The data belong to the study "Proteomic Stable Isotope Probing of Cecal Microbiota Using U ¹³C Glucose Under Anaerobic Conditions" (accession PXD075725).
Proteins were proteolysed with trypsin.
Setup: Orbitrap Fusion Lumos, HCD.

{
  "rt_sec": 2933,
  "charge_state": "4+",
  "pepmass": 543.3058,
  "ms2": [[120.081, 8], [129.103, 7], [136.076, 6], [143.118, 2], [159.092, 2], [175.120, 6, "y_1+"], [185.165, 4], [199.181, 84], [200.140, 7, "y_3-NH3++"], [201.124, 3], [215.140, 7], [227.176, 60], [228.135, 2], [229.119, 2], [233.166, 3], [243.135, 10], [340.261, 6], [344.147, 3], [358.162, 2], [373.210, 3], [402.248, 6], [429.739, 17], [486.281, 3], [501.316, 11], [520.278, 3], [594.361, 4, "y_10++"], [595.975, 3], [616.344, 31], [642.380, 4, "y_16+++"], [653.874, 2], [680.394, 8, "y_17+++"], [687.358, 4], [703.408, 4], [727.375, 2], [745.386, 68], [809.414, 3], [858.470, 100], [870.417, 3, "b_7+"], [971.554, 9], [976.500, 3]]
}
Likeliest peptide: MNLRPEEISSVIKEQIKR 90%
Elemental formula: C93H164N28O29S
Intensity explained: 6%
Stretches of unproven order: L3-E7, S9-K17